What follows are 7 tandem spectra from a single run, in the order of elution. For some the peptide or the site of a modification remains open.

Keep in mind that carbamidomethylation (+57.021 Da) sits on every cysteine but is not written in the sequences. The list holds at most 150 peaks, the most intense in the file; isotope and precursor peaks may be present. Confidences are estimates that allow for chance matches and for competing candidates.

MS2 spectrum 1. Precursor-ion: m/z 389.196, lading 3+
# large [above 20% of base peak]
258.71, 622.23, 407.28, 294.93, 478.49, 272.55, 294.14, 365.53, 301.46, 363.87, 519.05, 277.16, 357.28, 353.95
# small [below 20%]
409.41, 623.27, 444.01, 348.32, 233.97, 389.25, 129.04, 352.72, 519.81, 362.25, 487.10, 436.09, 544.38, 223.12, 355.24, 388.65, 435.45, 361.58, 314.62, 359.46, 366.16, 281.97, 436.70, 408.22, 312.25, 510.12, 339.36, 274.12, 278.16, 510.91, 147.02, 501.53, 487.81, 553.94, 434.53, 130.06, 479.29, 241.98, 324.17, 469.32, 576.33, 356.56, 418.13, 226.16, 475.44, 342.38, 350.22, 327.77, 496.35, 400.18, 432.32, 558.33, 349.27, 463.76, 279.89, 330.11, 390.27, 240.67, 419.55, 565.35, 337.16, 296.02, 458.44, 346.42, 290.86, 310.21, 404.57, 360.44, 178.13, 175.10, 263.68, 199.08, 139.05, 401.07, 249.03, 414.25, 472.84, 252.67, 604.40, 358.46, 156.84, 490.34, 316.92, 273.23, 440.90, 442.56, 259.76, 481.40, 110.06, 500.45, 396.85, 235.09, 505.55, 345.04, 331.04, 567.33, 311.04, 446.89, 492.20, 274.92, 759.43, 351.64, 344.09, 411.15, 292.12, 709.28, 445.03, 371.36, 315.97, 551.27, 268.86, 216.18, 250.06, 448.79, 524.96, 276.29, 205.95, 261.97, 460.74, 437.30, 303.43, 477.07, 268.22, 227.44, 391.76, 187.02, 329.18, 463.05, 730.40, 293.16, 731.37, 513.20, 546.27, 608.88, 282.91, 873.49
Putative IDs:
1) RHIHGESS(fo)SK | 70%
2) RHIHGESSS(fo)K | 15%
3) something else | 15%
The peaks do not settle the modification site.
Annotation, taking the likeliest candidate: {"110.06": "imm. H", "129.04": "a1 or y1-H2O", "147.02": "y1", "233.97": "y2", "277.16": "b2-NH3", "294.14": "b2", "301.46": "b5++", "407.28": "b3", "408.22": "b3 13C", "409.41": "b7++", "418.13": "y4-H2O", "436.09": "y4", "510.12": "b9++", "544.38": "b4", "622.23": "y6", "623.27": "y6 13C", "730.40": "b6"}

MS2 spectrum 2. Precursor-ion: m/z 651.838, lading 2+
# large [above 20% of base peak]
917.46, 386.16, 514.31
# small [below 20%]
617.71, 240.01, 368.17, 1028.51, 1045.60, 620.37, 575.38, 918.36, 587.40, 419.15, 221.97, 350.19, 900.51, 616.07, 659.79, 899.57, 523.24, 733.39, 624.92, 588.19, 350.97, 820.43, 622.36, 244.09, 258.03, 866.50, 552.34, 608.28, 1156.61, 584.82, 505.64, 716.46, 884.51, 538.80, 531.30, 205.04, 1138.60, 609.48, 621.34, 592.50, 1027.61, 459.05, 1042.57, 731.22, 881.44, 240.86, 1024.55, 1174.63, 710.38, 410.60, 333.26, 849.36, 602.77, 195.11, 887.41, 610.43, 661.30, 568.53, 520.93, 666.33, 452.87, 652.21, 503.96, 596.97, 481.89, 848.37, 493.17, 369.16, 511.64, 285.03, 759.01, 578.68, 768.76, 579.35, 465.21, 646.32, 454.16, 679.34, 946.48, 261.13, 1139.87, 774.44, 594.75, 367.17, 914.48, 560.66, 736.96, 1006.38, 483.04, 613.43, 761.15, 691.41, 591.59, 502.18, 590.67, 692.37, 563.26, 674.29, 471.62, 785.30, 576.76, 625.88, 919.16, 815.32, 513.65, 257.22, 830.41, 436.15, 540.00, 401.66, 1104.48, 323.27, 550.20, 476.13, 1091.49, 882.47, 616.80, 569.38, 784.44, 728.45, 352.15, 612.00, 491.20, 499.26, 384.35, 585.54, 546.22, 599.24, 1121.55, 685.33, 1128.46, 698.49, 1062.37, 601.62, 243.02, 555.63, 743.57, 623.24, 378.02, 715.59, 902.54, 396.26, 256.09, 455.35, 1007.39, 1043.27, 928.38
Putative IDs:
1) EKQPSSAK(fo)SANK | 80%
2) EKQPSSAKS(fo)ANK | 5%
3) something else | 15%
The peaks do not settle the modification site.
Annotation, taking the likeliest candidate: {"240.01": "b2-H2O", "244.09": "y2-NH3", "258.03": "b2", "368.17": "b3-H2O", "386.16": "b3", "419.15": "y4", "514.31": "y10-H2O++", "523.24": "y10++", "552.34": "b5-H2O", "575.38": "y5", "587.40": "y11++", "716.46": "y7-NH3", "733.39": "y7", "820.43": "y8", "866.50": "b8-H2O", "899.57": "y9-H2O", "900.51": "y9-NH3", "917.46": "y9", "918.36": "y9 13C", "1028.51": "y10-NH3", "1045.60": "y10"}

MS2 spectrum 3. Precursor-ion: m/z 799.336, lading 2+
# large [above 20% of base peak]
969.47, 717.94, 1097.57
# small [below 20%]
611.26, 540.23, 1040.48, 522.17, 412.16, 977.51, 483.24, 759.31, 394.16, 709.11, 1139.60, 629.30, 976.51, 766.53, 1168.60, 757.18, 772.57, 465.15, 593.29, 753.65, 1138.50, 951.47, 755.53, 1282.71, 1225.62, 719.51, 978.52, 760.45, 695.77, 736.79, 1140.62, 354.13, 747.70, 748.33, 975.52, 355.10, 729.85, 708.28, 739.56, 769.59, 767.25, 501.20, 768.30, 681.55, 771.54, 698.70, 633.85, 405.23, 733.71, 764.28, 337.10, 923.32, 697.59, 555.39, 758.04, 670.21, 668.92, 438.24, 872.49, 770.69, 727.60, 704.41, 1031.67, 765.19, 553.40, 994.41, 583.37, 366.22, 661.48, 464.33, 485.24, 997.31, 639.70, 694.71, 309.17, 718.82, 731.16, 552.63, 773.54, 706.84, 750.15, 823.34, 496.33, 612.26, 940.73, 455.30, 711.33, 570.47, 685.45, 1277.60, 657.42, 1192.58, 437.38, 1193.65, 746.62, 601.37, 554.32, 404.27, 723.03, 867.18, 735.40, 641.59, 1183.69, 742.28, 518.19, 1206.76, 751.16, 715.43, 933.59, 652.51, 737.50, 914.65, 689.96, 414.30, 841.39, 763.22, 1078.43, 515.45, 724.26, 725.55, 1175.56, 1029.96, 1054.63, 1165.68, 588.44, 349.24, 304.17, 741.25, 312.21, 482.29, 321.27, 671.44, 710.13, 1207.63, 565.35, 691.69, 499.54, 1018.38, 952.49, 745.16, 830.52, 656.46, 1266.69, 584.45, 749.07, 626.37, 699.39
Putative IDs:
1) EGEGGAGAPDSSSFSS(fo)K | 35%
2) EGEGGAGAPDSSSFS(fo)SK | 20%
3) EGEGGAGAPDSSS(fo)FSSK | 20%
4) EGEGGAGAPDSS(fo)SFSSK | 10%
5) something else | 15%
The peaks do not settle the modification site.
From protein: Microtubule-associated protein 1A (Map1a, Q9QYR6)
Annotation, taking the likeliest candidate: {"412.16": "b5-H2O", "483.24": "b6-H2O", "540.23": "b7-H2O", "611.26": "b8-H2O", "612.26": "b8-H2O 13C", "629.30": "b8", "951.47": "y9-H2O", "952.49": "y9-H2O 13C", "969.47": "y9", "1040.48": "y10", "1097.57": "y11", "1168.60": "y12", "1225.62": "y13", "1282.71": "y14"}

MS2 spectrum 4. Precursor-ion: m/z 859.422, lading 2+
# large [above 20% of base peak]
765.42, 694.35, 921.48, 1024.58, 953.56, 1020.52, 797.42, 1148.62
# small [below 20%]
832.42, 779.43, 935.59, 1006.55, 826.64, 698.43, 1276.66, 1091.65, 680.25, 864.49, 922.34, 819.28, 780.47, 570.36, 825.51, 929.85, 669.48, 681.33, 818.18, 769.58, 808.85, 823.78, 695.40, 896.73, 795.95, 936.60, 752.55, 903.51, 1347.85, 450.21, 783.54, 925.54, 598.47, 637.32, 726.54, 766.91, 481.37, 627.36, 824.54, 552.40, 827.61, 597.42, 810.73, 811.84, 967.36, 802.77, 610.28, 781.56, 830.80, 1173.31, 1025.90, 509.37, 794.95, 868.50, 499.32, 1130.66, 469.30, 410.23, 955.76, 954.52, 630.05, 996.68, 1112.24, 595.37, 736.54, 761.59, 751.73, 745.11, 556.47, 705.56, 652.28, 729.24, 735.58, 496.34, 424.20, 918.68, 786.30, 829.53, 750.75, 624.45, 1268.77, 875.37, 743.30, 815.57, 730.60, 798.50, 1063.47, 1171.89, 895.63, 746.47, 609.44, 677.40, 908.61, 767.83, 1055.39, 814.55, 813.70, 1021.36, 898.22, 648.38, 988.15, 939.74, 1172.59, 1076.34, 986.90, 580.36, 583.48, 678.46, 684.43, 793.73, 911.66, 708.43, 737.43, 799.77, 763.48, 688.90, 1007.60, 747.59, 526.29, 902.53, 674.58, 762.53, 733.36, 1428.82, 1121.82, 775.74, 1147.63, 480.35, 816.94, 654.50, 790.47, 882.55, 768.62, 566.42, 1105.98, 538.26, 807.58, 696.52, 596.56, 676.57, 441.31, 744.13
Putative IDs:
1) GLAEAQGAVGVAPFCS(fo)R | 85%
2) something else | 15%
Share of listed intensity explained: 67%; Order taken from the database: G1-A5, C15-R17
Annotation: {"450.21": "y3", "552.40": "b6-H2O", "570.36": "b6", "597.42": "y4", "627.36": "b7", "694.35": "y5", "695.40": "y5 13C", "698.43": "b8", "765.42": "y6", "779.43": "b9-H2O", "797.42": "b9", "798.50": "b9 13C", "864.49": "y7", "903.51": "y8-H2O", "921.48": "y8", "922.34": "y8 13C", "925.54": "a11", "935.59": "b11-H2O", "953.56": "b11", "954.52": "b11 13C", "1006.55": "b12-H2O", "1020.52": "y9", "1021.36": "y9 13C", "1024.58": "b12", "1091.65": "y10", "1148.62": "y11", "1276.66": "y12"}

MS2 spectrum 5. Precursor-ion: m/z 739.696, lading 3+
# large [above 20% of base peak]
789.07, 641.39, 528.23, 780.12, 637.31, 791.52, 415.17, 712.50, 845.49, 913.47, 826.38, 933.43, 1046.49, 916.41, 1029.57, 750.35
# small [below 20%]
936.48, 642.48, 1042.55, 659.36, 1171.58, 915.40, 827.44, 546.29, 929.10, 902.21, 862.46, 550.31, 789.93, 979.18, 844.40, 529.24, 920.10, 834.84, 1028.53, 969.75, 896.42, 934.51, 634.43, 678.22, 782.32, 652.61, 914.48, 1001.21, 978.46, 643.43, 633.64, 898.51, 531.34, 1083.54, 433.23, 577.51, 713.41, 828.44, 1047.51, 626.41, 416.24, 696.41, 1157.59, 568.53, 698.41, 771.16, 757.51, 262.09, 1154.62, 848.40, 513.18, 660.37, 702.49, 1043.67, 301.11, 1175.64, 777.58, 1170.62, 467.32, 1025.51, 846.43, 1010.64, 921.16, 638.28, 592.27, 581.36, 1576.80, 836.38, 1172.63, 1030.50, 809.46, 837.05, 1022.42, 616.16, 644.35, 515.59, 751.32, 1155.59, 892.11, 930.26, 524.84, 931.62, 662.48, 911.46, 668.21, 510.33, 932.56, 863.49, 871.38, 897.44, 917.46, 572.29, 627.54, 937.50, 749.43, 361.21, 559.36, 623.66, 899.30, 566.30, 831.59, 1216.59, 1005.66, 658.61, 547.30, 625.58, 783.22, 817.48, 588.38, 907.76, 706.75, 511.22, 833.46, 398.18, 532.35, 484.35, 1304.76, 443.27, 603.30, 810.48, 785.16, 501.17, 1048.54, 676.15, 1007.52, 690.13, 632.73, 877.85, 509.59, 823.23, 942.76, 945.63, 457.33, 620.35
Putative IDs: unassigned

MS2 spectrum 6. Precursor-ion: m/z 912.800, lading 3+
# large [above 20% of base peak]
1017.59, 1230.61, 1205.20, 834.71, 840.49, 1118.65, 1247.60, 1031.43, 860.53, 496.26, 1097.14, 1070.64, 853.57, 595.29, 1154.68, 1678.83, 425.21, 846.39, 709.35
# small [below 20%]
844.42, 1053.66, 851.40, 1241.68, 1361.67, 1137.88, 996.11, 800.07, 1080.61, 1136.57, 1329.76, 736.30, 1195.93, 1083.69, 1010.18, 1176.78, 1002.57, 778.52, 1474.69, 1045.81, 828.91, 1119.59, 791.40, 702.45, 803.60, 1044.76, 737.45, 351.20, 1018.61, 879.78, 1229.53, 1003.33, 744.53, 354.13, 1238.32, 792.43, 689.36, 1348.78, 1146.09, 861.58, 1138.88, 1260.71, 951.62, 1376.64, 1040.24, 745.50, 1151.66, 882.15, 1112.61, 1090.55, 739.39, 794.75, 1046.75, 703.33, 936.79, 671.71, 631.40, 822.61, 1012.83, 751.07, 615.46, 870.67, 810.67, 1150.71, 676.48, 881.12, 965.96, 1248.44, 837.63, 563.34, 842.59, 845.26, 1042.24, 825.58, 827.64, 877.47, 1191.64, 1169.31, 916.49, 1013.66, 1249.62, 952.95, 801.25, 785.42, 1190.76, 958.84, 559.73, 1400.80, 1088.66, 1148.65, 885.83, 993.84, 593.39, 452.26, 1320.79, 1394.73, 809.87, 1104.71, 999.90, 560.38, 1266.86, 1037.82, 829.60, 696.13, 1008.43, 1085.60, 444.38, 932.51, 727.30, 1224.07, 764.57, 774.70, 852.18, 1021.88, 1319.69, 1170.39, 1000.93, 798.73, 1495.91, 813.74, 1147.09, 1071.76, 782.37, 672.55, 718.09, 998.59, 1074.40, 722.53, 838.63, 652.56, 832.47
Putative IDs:
1) KCENVATLDPITFETPESFISLPK | 99%
Share of listed intensity explained: 29%; Termini: one end was not made by the enzyme; Order taken from the database: K1-V5, T7-L8, P10-I11, P16-E17, S18-F19, L22-K24
Annotation: {"444.38": "y4", "631.40": "b5", "702.45": "b6", "785.42": "b7-H2O", "791.40": "y7", "851.40": "b15-H2O++", "853.57": "y15++", "860.53": "b15++", "916.49": "b8", "1017.59": "y9", "1018.61": "y9 13C", "1031.43": "b9", "1044.76": "y19-H2O++", "1053.66": "y19++", "1090.55": "b19++", "1118.65": "y10", "1119.59": "y10 13C", "1190.76": "b21++", "1230.61": "y11-NH3", "1238.32": "b22-H2O++", "1241.68": "b11", "1247.60": "y11", "1248.44": "y11 13C", "1394.73": "y12", "1495.91": "y13"}

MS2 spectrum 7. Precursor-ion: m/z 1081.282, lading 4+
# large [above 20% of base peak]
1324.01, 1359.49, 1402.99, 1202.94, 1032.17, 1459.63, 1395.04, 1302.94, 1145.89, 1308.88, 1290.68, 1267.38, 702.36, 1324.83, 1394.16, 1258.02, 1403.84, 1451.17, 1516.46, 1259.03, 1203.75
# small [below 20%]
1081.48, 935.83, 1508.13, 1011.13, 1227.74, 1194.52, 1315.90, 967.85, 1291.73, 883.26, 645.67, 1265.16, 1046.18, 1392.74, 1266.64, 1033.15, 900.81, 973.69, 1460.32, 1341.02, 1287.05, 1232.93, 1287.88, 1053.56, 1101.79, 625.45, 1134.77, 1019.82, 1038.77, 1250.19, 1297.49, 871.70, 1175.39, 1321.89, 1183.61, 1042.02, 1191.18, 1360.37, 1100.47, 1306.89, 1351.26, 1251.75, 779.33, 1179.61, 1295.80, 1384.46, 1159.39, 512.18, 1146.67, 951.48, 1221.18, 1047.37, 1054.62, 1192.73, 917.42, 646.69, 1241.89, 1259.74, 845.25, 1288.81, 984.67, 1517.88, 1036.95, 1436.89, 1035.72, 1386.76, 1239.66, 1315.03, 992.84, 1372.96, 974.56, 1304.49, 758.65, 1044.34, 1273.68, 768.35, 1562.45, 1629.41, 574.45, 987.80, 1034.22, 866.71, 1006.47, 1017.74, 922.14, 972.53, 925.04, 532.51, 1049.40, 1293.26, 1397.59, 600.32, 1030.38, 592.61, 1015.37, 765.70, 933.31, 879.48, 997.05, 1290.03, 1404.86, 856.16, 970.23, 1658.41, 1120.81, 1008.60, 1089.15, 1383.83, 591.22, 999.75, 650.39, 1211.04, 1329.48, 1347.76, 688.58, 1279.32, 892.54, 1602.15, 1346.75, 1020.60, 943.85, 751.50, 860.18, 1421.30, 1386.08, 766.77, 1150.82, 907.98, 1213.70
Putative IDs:
1) AVNINLCDMCVILSADQNNIDDTSLQDKECILASLNIK selected as M+1 | 35%
2) AVNINLCDMCVILSAN(deam)QNNIDDTSLQDKECILASLNIK selected as M+1 | 15%
3) AVNINLCDMCVILSANQNN(deam)IDDTSLQDKECILASLNIK selected as M+1 | 15%
4) AVNINLCDMCVILSANQN(deam)NIDDTSLQDKECILASLNIK selected as M+1 | 10%
5) something else | 25%
Annotation, taking the likeliest candidate: {"574.45": "y5", "625.45": "b6", "758.65": "y7", "871.70": "y8", "1032.17": "y18++", "1145.89": "y20++", "1202.94": "y21++", "1266.64": "y22++", "1290.68": "b11", "1291.73": "b11 13C", "1308.88": "y34+++", "1324.01": "y23++", "1359.49": "y24++", "1402.99": "y25++", "1459.63": "b26++ or y26++", "1516.46": "y27++"}

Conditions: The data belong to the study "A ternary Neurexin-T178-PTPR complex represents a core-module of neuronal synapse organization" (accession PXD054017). Species in the dataset: Mus musculus and Rattus norvegicus. The sample: material: brain membrane fraction; treatment: affinity purification with anti-NRX1-3; method: Orbitrap Elite, CID top10. The peptides result from digestion with trypsin. Fragmentation = CID. The fragment scans are low resolution (about ±0.5 m/z).